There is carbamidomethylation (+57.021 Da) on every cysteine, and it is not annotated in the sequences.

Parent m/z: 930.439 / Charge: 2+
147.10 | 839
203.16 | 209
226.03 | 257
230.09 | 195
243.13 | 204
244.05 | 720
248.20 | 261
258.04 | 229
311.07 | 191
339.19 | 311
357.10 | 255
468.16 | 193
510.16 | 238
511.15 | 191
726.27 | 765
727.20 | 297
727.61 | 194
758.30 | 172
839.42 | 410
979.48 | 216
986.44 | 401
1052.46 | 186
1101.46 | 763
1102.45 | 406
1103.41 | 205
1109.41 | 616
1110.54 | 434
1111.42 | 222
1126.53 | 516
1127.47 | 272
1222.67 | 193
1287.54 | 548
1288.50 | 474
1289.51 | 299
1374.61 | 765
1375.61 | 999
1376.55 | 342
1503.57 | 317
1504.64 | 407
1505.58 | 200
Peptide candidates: {"ENLESWDFISEYVTK": "99%"}
PTMs: none; Chemical formula: C85H122N18O29; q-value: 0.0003; Observed mass: 1858.863 Da
Explained peaks: y1 147.10; b2-H2O 226.03; y2-H2O 230.09; b2 244.05; y2 248.20; b3-H2O 339.19; b3 357.10; b4-H2O 468.16; y4 510.16; y6 726.27; y6 M+1 727.20; y7 839.42; y8 986.44; y9 1101.46; y9 M+1 1102.45; y10 1287.54; y10 M+1 1288.50; y11 1374.61; y12 1503.57

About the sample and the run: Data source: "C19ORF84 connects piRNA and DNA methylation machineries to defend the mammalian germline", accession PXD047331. The biological material was derived from Mus musculus. The peptides result from digestion with trypsin. Spectra were recorded on Orbitrap Fusion Lumos using HCD fragmentation. Fragment m/z values are accurate only to about 0.5.